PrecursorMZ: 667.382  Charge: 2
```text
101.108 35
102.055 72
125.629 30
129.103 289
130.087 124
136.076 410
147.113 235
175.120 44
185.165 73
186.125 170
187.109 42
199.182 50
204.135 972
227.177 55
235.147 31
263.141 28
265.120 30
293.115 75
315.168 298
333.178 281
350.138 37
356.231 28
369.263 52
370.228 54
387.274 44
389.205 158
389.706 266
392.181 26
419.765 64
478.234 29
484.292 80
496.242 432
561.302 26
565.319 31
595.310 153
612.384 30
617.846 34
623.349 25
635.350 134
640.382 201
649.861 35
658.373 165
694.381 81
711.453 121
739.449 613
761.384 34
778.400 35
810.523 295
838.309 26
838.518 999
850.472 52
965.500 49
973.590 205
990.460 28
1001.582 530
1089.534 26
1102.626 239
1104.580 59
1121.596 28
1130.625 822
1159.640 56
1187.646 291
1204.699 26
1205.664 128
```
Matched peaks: {"y1 +K": 147.113, "y2 +G": 204.135, "y3 +E": 333.178, "y4 +Y": 496.242, "y5 +V": 595.310, "y6 +V": 694.381, "y8 +GV": 850.472, "y9 +D": 965.500, "y10 +R": 1121.596, "y10^2": 561.302, "y11^2 +I": 617.846, "b3 +VIR": 369.263, "b4 +D": 484.292, "b6 +GV": 640.382, "b7 +V": 739.449, "b7^2": 370.228, "b8 +V": 838.518, "b8^2": 419.765, "b9 +Y": 1001.582, "b10 +E": 1130.625, "b11 +G": 1187.646, "y1-18": 129.103, "y1-17": 130.087, "y2-18": 186.125, "y2-17": 187.109, "y3-18": 315.168, "y4-18": 478.234, "y10-17": 1104.580, "b6-17": 623.349, "a2": 185.165, "a6": 612.384, "a7": 711.453, "a8": 810.523, "a9": 973.590, "a10": 1102.626, "prec-18^2": 658.373, "internal VY-28": 235.147, "internal VY": 263.141, "internal YE-28": 265.120, "internal YE": 293.115, "internal YEG": 350.138, "internal VYE": 392.181, "imm. K": 101.108, "imm. E": 102.055, "imm. Y": 136.076}
Putative peptide: VIRDGVVVYEGK (prob. 0.99)
Formula: C60H100N16O18; Theoretical neutral mass: 1332.7402 Da; Matched intensity: 88%; From protein: Translation initiation factor IF-2 (infB, A0A1M6B4N7); Protein positions: 791-802; Neutral mass: 1332.749 Da

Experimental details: The sample was taken from Desulfofundulus sp. TPOSR. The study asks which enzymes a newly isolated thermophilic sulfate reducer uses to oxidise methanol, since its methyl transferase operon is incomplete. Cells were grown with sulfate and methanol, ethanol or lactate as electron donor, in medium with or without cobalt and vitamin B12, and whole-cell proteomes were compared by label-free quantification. Conditions of this sample: strain: TPOSR (DSM 110707); genome: GCF_011393055.1; material: cells; treatment: lactate (20 mM) as electron donor; time: mid-exponential phase. The protein sample was treated with trypsin for digestion. Instrument = Orbitrap Exploris 480; fragmentation = HCD.